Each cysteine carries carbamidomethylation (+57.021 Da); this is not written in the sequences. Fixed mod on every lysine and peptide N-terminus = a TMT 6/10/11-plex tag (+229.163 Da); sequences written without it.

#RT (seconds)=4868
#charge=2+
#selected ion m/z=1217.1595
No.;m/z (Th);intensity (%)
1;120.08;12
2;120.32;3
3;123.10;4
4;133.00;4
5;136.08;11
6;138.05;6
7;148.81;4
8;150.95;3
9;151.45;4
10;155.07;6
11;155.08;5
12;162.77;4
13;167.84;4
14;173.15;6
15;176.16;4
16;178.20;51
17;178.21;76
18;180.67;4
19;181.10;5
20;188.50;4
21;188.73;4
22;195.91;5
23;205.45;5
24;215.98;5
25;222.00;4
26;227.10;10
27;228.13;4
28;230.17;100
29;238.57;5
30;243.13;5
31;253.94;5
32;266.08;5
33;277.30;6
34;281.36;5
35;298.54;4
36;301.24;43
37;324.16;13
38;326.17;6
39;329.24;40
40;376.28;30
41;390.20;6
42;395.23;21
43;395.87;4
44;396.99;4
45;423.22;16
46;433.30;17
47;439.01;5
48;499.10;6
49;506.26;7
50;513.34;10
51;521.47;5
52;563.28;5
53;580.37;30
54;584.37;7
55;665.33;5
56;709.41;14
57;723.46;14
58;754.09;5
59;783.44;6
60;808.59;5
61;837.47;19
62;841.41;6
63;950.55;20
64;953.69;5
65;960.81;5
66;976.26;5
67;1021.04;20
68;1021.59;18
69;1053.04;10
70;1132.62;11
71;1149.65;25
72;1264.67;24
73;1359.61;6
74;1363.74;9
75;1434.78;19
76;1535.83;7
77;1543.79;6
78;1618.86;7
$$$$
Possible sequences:
  VPPEVM(+15.99)TAVDQALQEFGK, high
Modifications: oxidation on M6
Precursor error: +0.7 ppm
Cleavages seen: 13 of 17
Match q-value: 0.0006
Protein: Peroxisomal 2,4-dienoyl-CoA reductase [(3E)-enoyl-CoA-producing] (Decr2, Q9WV68)
Ion assignments: F immonium 120.08, tag ion 230.17, a1 301.24, internal-PPE 324.16, internal-PEV 326.17, b1 329.24, y1 376.28, internal-PPEV 423.22, y2 433.30, y3 580.37, y4 709.41, y5 837.47, y6 950.55, y17-CH4SO++ 1021.04, y7 1021.59, y17++ 1053.04, y8-NH3 1132.62, y8 1149.65, y9 1264.67, y10 1363.74, y11 1434.78, y12 1535.83, y13-CH4SO 1618.86

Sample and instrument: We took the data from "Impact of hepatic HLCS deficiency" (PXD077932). The sample originates from Mus musculus. Sample details: run type: fraction series; material: liver; genotype: Hlcs floxed; time: 24 h fasted; tmt mix: eGFP-injected control and iCre-injected Hlcs liver knockout; fraction: 9. The digest was prepared with trypsin. Tandem mass spectra were obtained on Orbitrap Fusion Lumos by means of HCD fragmentation.